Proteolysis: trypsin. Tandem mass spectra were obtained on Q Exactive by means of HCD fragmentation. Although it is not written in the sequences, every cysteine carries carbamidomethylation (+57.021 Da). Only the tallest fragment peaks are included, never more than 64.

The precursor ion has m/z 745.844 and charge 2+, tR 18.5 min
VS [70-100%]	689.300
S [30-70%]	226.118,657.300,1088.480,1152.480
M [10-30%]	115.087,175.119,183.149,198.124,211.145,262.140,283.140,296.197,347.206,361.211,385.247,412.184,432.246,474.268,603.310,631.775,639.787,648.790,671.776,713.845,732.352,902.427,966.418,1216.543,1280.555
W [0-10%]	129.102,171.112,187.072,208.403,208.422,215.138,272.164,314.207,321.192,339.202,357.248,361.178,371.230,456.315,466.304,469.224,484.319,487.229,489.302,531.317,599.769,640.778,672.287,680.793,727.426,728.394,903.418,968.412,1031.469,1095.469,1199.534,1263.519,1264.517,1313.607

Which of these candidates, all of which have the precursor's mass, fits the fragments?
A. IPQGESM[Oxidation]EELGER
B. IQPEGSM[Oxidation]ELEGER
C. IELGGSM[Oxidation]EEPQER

A
Matches (b and y ions) = 13 for A, 8 for B and 2 for C.

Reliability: almost certain, 99%
Fragment matches: {"689.300": "y12²⁺", "657.300": "y12-CH4SO²⁺", "1152.480": "y10", "1088.480": "y10-CH4SO", "175.119": "y1", "966.418": "y8", "1216.543": "y11-CH4SO", "902.427": "y8-CH4SO", "183.149": "a2", "603.310": "y5", "732.352": "y6", "474.268": "y4", "713.845": "precursor-CH4SO²⁺", "211.145": "b2", "1280.555": "y11", "631.775": "y11-H2O²⁺", "412.184": "int PQGE", "283.140": "int PQG", "680.793": "y12-NH3²⁺", "361.178": "y3", "339.202": "b3", "1031.469": "y9-CH4SO", "1095.469": "y9", "640.778": "y11²⁺", "321.192": "b3-H2O", "1264.517": "y11-NH3 iso1", "1263.519": "y11-NH3"}